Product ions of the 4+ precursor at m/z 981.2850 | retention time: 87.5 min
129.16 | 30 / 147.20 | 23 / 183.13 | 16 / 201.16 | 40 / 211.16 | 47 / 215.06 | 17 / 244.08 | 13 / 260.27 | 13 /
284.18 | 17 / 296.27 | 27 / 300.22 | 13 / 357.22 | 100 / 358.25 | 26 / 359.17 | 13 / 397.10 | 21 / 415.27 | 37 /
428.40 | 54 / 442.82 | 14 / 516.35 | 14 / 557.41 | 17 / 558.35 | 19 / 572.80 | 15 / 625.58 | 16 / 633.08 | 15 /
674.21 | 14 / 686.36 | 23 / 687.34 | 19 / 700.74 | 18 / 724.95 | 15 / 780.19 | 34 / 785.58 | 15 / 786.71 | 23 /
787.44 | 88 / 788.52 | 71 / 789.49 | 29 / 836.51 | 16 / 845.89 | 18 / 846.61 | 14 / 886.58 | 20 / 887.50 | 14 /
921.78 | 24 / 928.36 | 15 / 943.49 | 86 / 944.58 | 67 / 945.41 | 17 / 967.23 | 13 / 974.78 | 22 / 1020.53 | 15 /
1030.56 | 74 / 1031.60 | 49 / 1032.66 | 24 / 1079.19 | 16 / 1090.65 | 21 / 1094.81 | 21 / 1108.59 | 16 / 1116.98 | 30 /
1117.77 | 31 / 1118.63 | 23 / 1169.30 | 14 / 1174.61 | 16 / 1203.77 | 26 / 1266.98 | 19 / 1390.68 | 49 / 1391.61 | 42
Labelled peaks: 147.20 y(1) +K, 260.27 y(2) +L, 357.22 y(3) +P, 428.40 y(4) +A, 557.41 y(5) +E, 686.36 y(6) +E, 787.44 y(7) +T, 886.58 y(8) +V, 943.49 y(9) +G, 1030.56 y(10) +S, 1116.98 y(22)^2, 201.16 b(2) +LS, 415.27 b(4) +IT, 724.95 b(14)^2, 1094.81 b(21)^2, 1390.68 b(27)^2, 129.16 y(1)-H2O, 183.13 b(2)-H2O, 296.27 b(3)-H2O, 358.25 y(3) M+1, 887.50 y(8) M+1, 944.58 y(9) M+1, 1031.60 y(10) M+1
Call: LSITGTYDLKSVLGQLGITKVFSNGADLSGVTEEAPLK
Reliability: 99%
Modified residues: none
Calculated mass: 3921.0987 Da
Precursor mass error: +3.1 ppm
Intensity explained: 52%
Bonds covered: 16 of 37
Protein: Alpha-1-antitrypsin (SERPINA1, P01009)
Neutral mass: 3921.111 Da
Residues whose order the peaks leave open: L1-S2, I3-T4, G5-G14, Q15-L16, G17-V21, F22-D27

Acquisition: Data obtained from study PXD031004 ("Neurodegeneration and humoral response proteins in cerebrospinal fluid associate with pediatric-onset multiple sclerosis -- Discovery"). Organism(s): Homo sapiens. Sample details: material: cerebrospinal fluid; time: first demyelinating attack. Enzymatic digestion was performed using trypsin. Mass spectrometer: Orbitrap Fusion. Fragment masses are of low resolution, good to about 0.5 m/z.